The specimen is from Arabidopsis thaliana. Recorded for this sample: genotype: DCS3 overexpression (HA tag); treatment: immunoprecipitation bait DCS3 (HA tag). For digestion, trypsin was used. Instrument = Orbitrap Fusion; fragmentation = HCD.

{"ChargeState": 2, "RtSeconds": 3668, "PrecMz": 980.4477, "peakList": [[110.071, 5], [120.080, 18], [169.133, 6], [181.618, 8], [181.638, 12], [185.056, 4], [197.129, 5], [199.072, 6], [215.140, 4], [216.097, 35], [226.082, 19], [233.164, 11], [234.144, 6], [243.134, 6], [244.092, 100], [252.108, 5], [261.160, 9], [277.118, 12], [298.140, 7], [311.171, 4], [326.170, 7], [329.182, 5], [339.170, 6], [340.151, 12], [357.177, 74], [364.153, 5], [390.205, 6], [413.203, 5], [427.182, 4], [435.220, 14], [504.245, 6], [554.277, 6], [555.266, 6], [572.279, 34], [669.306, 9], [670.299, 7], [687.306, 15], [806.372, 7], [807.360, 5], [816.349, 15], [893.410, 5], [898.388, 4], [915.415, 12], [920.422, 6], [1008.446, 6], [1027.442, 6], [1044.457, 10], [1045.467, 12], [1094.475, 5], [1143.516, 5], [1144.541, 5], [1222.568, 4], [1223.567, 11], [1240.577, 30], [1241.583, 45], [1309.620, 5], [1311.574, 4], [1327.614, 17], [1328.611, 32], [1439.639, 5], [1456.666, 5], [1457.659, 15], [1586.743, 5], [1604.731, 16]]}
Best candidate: NELFESPVEVEDHNSSK
Match probability: 0.99
Modifications: none; Chemical formula: C83H126N22O33; Theoretical neutral mass: 1958.8858 Da; Matched intensity: 77%; Backbone bonds with an ion: 13 of 16; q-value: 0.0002; From protein: (thale cress) hypothetical protein (At2g30710, A0A178VNP5); Protein positions: 65-81; Organism: Arabidopsis thaliana
Fragment matches:
- 244.092: b2
- 357.177: b3
- 1241.583: y11 iso1
- 216.097: a2
- 572.279: y5
- 1240.577: y11
- 226.082: b2-H2O
- 120.080: imm(F)
- 1327.614: y12
- 816.349: y7
- 687.306: y6
- 435.220: y4
- 1045.467: y9 iso1
- 277.118: int FE
- 340.151: b3-NH3
- 915.415: y8
- 233.164: int LF-CO
- 1044.457: y9
- 261.160: int LF
- 669.306: int PVEVED
- 326.170: int PVE
- 169.133: int PV-CO
- 390.205: int ELF
- 339.170: b3-H2O
- 243.134: int EL
- 504.245: b4
- 1027.442: y9-NH3
- 234.144: y2
- 364.153: int FES
- 413.203: int ESPV
- 1456.666: y13
- 329.182: a3
- 110.071: imm(H)
- 252.108: int HN
- 1439.639: y13-NH3
- 1144.541: b10
- 197.129: int PV
- 1143.516: y10
- 1222.568: y11-H2O
- 215.140: int EL-CO
- 898.388: y8-NH3